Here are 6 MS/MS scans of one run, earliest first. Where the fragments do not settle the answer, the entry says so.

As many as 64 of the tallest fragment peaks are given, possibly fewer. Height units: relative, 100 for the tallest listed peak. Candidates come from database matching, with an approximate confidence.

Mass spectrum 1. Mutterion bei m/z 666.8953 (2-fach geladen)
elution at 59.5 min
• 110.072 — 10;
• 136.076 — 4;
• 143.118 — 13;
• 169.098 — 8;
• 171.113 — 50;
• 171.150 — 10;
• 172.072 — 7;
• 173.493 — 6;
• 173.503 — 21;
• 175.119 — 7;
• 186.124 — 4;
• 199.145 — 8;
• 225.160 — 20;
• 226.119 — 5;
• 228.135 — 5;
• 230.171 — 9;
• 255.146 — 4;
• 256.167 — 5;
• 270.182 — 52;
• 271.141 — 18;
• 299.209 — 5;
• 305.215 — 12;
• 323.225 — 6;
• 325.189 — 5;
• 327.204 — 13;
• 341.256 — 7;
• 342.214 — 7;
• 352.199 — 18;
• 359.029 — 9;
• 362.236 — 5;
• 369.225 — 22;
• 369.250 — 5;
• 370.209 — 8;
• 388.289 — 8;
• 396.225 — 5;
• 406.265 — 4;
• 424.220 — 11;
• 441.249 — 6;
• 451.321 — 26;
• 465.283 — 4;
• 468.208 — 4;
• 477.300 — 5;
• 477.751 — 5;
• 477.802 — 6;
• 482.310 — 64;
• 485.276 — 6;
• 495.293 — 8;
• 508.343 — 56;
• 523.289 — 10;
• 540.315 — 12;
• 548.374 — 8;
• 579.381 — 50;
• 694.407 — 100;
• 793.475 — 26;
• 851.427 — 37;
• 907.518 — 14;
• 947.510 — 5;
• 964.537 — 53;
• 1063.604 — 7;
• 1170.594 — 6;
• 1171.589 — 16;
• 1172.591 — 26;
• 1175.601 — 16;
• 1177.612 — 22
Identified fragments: {"a2": 143.118, "b2": 171.113, "internal VV-CO": 171.150, "internal GN": 172.072, "internal VV": 199.145, "internal VVG": 256.167, "b3": 270.182, "internal VGN": 271.141, "cleaved tag": 305.215, "internal AVVG": 327.204, "a4": 341.256, "b4": 369.250, "internal VVGN": 370.209, "y1": 451.321, "y2": 508.343, "b6-NH3": 523.289, "b6": 540.315, "y3": 579.381, "y4": 694.407, "y5": 793.475, "y6": 907.518, "y7-NH3": 947.510, "y7": 964.537, "y8": 1063.604}
Top candidate: VAVVGNVDAGK(+304.21) [confident]
Molecular formula: C52[13C]7H102N14[15N]2O18
Bonds covered: 9 of 10
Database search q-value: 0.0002

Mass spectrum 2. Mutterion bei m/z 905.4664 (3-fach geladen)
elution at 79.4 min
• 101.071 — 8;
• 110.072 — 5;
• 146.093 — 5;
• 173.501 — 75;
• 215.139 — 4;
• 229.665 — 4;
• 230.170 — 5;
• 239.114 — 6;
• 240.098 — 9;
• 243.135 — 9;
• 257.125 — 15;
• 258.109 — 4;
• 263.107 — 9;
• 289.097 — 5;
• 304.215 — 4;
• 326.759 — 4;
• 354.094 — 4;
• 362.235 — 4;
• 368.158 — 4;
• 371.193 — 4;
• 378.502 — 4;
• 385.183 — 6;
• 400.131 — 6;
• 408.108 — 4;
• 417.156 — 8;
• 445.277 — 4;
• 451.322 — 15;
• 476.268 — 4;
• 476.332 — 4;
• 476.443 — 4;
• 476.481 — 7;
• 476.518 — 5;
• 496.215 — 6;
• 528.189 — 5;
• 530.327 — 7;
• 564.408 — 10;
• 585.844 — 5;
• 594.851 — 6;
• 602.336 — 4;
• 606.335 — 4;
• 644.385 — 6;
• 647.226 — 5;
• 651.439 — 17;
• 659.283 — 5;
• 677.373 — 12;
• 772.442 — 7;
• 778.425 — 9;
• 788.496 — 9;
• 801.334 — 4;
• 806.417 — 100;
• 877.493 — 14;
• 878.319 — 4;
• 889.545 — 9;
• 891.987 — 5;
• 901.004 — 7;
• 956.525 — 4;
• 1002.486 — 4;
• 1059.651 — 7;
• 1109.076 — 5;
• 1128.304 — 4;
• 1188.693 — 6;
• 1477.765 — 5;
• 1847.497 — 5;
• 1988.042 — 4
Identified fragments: {"immonium Q": 101.071, "immonium H": 110.072, "a2": 215.139, "b2": 243.135, "b3": 371.193, "internal QQQ": 385.183, "internal QQC(+57.02)": 417.156, "y5++": 445.277, "y1": 451.322, "y7++": 530.327, "y2": 564.408, "y8-H2O++": 585.844, "y8++": 594.851, "y9++": 644.385, "y3": 651.439, "b5": 659.283, "y11++": 772.442, "y4": 788.496, "y5": 889.545, "y13-NH3++": 891.987, "y7": 1059.651, "y8": 1188.693}
Top candidate: LEQQC(+57.02)QQQQQQVEGLTHSLK(+304.21) [confident]
Molecular formula: C107[13C]7H189N33[15N]2O39S
Bonds covered: 12 of 19
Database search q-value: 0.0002

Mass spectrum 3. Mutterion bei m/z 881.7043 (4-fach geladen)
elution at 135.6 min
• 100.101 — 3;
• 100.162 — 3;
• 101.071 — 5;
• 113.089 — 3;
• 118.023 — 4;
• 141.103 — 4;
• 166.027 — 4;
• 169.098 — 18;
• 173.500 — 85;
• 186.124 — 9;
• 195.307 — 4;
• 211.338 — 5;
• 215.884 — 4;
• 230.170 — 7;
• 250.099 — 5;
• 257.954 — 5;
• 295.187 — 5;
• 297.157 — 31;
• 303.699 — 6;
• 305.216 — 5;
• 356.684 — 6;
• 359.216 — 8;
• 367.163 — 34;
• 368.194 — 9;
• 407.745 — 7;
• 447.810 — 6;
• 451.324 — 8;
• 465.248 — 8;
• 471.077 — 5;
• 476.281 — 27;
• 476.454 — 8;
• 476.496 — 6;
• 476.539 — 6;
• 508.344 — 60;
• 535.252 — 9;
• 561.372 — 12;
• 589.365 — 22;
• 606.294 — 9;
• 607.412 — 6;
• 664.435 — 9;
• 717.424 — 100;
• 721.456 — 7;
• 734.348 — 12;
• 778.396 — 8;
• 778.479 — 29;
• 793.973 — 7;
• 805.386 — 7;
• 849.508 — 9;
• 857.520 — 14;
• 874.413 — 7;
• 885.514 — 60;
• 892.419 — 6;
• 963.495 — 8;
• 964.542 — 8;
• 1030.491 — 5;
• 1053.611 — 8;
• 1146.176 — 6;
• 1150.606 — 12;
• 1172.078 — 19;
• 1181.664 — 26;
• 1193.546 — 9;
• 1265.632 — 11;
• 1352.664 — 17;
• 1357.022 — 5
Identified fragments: {"immonium Q": 101.071, "internal PA-CO": 141.103, "internal PA": 169.098, "internal QPA": 297.157, "cleaved tag": 305.216, "internal PPGD": 367.163, "internal APAQ": 368.194, "y1": 451.324, "internal PAPAQ": 465.248, "b2": 476.281, "y2": 508.344, "internal PPGDPA": 535.252, "a3": 561.372, "b3": 589.365, "y3": 607.412, "y4": 664.435, "b4": 717.424, "y5": 721.456, "y6": 778.479, "y7": 849.508, "a6": 857.520, "b6": 885.514, "y8": 964.542, "b8": 1053.611, "y10": 1150.606, "y23++": 1172.078, "b9": 1181.664, "y11": 1265.632, "y12": 1352.664}
Top candidate: (+304.21)-GNLQPAPAQPPGDPAAQASVSN(+0.98)GEDAGGGVGK(+304.21) [confident]
Molecular formula: C137[13C]14H241N39[15N]4O53
Bonds covered: 17 of 31
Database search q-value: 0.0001

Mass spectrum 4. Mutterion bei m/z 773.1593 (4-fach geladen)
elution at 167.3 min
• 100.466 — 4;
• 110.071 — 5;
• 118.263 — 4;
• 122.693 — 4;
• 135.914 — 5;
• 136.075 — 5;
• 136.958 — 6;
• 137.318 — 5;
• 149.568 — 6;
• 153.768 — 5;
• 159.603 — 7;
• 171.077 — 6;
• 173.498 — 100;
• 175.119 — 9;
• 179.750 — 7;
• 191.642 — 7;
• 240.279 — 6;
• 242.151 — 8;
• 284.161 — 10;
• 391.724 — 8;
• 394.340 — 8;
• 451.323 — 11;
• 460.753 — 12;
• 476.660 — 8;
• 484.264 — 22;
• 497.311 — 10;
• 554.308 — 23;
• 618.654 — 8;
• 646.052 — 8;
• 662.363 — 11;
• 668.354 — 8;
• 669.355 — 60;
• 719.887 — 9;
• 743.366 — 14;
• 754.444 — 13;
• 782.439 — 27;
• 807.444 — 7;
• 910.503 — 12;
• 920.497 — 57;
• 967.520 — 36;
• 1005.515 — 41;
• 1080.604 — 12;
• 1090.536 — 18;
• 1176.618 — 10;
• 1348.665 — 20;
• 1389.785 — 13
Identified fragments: {"immonium H": 110.071, "immonium Y": 136.075, "internal P(+15.99)G": 171.077, "y1": 175.119, "internal LQ": 242.151, "internal GLP(+15.99)": 284.161, "y10++": 460.753, "a2": 497.311, "y6": 554.308, "b4": 669.355, "y16++": 743.366, "a5": 754.444, "b5": 782.439, "y9": 807.444, "b6": 910.503, "y10": 920.497, "b7": 967.520, "y22++": 1005.515, "b8": 1080.604, "y13": 1176.618, "y15": 1348.665}
Top candidate: (+304.21)-GYSGLQGLP(+15.99)GLAGLHGDQGAP(+15.99)GPVGPAGPR [doubtful]

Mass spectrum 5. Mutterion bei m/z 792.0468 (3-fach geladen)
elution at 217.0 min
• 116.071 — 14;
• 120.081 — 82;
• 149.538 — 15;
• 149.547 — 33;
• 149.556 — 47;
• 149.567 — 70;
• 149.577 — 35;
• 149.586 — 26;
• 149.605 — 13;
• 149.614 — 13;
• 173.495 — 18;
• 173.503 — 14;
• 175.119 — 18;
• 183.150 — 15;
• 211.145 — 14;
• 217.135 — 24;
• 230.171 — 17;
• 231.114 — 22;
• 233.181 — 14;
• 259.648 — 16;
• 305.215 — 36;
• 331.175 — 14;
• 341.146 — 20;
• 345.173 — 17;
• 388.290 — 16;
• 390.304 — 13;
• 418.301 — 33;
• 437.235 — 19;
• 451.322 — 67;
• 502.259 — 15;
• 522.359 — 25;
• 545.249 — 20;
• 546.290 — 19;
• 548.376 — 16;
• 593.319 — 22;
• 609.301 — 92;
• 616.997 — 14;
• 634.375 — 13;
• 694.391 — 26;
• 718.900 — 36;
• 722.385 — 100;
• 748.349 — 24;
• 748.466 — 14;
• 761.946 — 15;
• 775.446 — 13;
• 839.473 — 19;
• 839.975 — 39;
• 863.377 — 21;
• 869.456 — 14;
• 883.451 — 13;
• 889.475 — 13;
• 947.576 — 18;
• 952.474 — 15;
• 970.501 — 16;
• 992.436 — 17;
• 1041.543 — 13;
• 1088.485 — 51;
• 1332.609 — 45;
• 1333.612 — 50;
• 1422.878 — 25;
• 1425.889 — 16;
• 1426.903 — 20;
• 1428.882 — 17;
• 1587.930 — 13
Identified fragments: {"immonium F": 120.081, "y1": 175.119, "cleaved tag": 305.215, "internal PQD": 341.146, "y4": 546.290, "b3": 609.301, "a4": 694.391, "b4": 722.385, "y6": 748.349, "y7": 863.377, "b5": 869.456, "b6": 970.501, "b7": 1041.543, "y9": 1088.485, "y11": 1332.609, "y11 isotope": 1333.612}
Top candidate: (+304.21)-SC(+57.02)GLFTAPFPQDSDELER with an M+1 precursor [fairly confident]
Molecular formula: C97[13C]7H158N24[15N]2O35S
Bonds covered: 10 of 17

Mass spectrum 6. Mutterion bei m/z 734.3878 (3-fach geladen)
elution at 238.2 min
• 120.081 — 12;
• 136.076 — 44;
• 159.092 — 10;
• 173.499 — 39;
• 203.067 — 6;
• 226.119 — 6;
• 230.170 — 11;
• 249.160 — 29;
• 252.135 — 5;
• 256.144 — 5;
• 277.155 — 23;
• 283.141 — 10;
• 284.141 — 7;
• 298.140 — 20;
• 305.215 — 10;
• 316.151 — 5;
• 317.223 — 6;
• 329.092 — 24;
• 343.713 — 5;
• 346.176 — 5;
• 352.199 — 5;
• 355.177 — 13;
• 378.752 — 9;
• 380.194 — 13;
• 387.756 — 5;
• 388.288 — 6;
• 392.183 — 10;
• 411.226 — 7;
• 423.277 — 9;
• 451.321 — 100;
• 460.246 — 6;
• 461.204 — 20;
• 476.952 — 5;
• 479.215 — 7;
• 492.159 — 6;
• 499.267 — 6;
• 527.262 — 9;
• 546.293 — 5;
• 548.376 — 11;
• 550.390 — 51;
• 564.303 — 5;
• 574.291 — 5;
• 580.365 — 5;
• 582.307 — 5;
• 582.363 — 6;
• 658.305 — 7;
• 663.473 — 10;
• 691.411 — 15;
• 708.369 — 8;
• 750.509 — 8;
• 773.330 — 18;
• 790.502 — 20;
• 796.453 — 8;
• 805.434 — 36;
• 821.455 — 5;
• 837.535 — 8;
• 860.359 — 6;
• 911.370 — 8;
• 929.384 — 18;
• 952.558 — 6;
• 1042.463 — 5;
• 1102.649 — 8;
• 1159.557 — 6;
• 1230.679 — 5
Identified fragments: {"immonium F": 120.081, "immonium Y": 136.076, "internal DS": 203.067, "a2": 249.160, "internal PPG": 252.135, "b2": 277.155, "internal PGQ": 283.141, "internal LDS-H2O": 298.140, "cleaved tag": 305.215, "internal LDS": 316.151, "internal PPGQ": 380.194, "b3": 392.183, "y1": 451.321, "b4-H2O": 461.204, "b4": 479.215, "internal PPGQF": 527.262, "y2": 550.390, "b5-H2O": 574.291, "internal PPGQFM": 658.305, "y3": 663.473, "y4": 750.509, "y12++": 805.434, "y5": 837.535, "y6": 952.558, "y8": 1230.679}
Top candidate: YLDSIPPGQFMDSSLVK(+304.21) [confident]
Molecular formula: C94[13C]7H158N20[15N]2O30S
Bonds covered: 11 of 16
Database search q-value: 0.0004

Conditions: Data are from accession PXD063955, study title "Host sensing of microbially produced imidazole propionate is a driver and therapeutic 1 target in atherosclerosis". Derived from Mus musculus. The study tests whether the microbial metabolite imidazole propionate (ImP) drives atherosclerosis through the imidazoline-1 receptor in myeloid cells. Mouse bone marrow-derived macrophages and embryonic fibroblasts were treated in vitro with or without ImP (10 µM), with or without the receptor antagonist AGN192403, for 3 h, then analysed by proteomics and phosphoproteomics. Cells lysed in 2% SDS/TCEP buffer with protease and phosphatase inhibitors, boiled, clarified; protein digested and analysed by LC-MS/MS on an Orbitrap Fusion, likely isobaric-labelled multiplexes with peptide fractions. Digestion was done with trypsin. Acquired on Orbitrap Fusion with HCD.